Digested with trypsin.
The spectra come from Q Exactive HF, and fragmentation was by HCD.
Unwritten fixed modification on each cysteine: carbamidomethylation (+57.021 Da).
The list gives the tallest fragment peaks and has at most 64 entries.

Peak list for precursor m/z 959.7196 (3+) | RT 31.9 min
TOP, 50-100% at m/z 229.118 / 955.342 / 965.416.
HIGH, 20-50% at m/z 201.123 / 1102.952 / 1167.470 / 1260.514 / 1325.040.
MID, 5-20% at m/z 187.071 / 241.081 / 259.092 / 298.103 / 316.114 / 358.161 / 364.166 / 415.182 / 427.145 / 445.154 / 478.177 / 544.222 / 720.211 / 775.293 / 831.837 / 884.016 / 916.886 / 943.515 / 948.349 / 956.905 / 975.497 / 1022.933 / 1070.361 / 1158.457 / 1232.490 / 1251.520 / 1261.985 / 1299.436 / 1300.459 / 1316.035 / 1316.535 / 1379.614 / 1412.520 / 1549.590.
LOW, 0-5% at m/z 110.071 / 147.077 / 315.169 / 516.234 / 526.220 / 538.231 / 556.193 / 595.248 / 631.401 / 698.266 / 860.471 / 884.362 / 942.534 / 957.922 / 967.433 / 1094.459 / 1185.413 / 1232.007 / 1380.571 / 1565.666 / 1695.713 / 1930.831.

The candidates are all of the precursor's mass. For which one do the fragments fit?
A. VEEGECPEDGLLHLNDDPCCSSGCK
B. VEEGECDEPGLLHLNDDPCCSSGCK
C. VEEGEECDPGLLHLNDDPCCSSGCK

C, i.e. VEEGEECDPGLLHLNDDPCCSSGCK.

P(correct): 0.99
Peak labels: 110.07 = imm. H, 187.07 = internal-EG, 201.12 = a2, 229.12 = b2, 241.08 = internal-EE-H2O, 259.09 = internal-EE, 298.10 = internal-EEG-H2O, 316.11 = internal-EEG, 358.16 = b3, 364.17 = y3, 415.18 = b4, 445.15 = internal-EEGE, 478.18 = y8²⁺, 516.23 = a5, 526.22 = b5-H2O, 538.23 = y5, 544.22 = b5, 698.27 = y6, 775.29 = y13²⁺, 831.84 = y14²⁺, 916.89 = y16²⁺, 955.34 = y8, 956.91 = y17-NH3²⁺, 965.42 = y17²⁺, 1022.93 = y18²⁺, 1070.36 = y9, 1102.95 = y19²⁺, 1158.46 = y20-H2O²⁺, 1167.47 = y20²⁺, 1185.41 = y10, 1232.01 = y21²⁺, 1260.51 = y22²⁺, 1299.44 = y11, 1316.04 = y23-H2O²⁺, 1316.54 = y23-H2O²⁺ iso1, 1325.04 = y23²⁺, 1412.52 = y12, 1549.59 = y13